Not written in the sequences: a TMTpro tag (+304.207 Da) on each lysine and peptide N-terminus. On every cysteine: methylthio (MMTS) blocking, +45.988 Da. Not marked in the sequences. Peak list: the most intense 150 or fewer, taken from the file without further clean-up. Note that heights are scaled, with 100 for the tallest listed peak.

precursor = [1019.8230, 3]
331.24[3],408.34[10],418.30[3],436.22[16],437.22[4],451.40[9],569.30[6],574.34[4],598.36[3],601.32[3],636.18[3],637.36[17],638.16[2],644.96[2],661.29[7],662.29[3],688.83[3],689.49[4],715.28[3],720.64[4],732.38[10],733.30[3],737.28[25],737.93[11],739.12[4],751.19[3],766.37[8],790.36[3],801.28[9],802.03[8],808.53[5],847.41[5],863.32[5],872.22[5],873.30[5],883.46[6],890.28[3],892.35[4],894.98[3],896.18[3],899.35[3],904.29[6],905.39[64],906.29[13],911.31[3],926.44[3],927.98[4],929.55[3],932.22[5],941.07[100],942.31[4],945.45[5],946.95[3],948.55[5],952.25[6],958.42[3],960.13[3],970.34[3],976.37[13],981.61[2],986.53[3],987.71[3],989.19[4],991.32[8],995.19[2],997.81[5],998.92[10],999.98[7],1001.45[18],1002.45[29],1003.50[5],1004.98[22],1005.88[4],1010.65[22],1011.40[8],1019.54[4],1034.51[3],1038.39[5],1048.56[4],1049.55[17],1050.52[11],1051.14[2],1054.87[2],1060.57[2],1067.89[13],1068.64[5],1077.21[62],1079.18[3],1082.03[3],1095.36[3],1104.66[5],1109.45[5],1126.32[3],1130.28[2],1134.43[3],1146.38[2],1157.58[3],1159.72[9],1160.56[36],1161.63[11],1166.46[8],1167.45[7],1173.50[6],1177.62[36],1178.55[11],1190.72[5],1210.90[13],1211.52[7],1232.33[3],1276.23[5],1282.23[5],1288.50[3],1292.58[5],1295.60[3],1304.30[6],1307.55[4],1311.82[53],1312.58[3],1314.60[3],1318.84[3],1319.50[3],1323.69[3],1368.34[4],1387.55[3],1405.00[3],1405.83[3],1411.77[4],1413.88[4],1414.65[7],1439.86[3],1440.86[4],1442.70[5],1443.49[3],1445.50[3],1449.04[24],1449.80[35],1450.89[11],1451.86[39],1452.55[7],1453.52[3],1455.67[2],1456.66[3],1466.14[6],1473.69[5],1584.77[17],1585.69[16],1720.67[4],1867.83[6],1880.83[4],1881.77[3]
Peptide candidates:
* MPQEDERPADEYDQPWEWK | firm
Modifications: only the fixed ones | Molecular formula: C124[13C]14H199N29[15N]4O43S | Calculated monoisotopic mass: 3056.4471 Da | Mass error: +0.0 ppm | Share of listed intensity explained: 50% | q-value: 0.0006 | From protein: SH2 domain-containing adapter protein D (SHD, Q96IW2) | Protein positions: 170-188 | Order taken from the database: P2-Q3, P8-D10, E11-Y12, P15-W16
Identified fragments: 408.34 a1, 436.22 b1, 437.22 b1+i, 451.40 y1, 637.36 y2, 638.16 y2+i, 661.29 b3, 662.29 b3+i, 737.28 b10^2, 766.37 y3, 790.36 b4, 883.46 b12^2, 905.39 b5, 906.29 b5+i, 941.07 b13^2, 1004.98 b14^2, 1034.51 b6, 1049.55 y5, 1050.52 y5+i, 1067.89 y14-H2O^2, 1077.21 y14^2, 1160.56 y6-NH3, 1161.63 y6-NH3+i, 1173.50 b7-NH3, 1177.62 y6, 1178.55 y6+i, 1210.90 b17^2, 1292.58 y7, 1311.82 y18^2, 1473.69 b10, 1584.77 y9, 1585.69 y9+i, 1867.83 y12, 1880.83 b13, 1881.77 b13+i

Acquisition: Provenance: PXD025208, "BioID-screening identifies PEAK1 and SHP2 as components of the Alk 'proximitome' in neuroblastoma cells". The sample was prepared from Homo sapiens. Sample conditions: strain: neuroblastoma cell line expressing inducible ALK-BirA*; material: cells; extract: streptavidin pull-down of biotinylated proteins. Proteins were digested with trypsin. Spectra from Orbitrap Fusion Lumos, fragmentation method CID. Fragments were measured at unit resolution, so match them within 0.5 m/z.